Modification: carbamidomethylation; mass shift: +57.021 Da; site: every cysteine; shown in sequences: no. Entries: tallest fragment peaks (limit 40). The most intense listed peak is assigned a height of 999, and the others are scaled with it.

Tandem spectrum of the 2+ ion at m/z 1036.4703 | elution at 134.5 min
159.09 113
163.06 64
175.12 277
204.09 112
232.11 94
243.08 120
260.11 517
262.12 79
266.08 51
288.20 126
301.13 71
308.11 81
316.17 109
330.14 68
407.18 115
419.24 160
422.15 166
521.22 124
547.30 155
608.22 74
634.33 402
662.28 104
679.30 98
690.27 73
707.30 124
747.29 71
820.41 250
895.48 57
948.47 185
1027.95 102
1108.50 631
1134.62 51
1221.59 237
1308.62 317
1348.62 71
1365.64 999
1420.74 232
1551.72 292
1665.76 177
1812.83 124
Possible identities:
* VCFNWGSICQWSQMIR (0.99)
Mods: only the fixed ones
Formula: C91H134N26O24S3
Theoretical neutral mass: 2070.9226 Da
Precursor mass error: +1.6 ppm
Explained intensity: 87%
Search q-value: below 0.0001
Taxon: Nematostella vectensis
Measured neutral mass: 2070.926 Da
Peak assignments:
159.09 113 Imm-W
163.06 64 ?
175.12 277 y1
204.09 112 ?
232.11 94 a2
243.08 120 ?
260.11 517 b2
262.12 79 int(FN)
266.08 51 ?
288.20 126 y2
301.13 71 int(NW)
308.11 81 int(CF)
316.17 109 ?
330.14 68 ?
407.18 115 b3
419.24 160 y3
422.15 166 int(CFN)
521.22 124 b4
547.30 155 y4
608.22 74 int(CFNW)
634.33 402 y5
662.28 104 ?
679.30 98 a5
690.27 73 b5-NH3
707.30 124 b5
747.29 71 b6-NH3
820.41 250 y6
895.48 57 ?
948.47 185 y7
1027.95 102 parent-NH3++
1108.50 631 y8
1134.62 51 ?
1221.59 237 y9
1308.62 317 y10
1348.62 71 y11-NH3
1365.64 999 y11
1420.74 232 ?
1551.72 292 y12
1665.76 177 y13
1812.83 124 y14

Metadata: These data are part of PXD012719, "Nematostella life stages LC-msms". The sample is from Nematostella vectensis. The enzyme used for digestion was trypsin. Acquisition details: instrument Q Exactive, fragmentation HCD.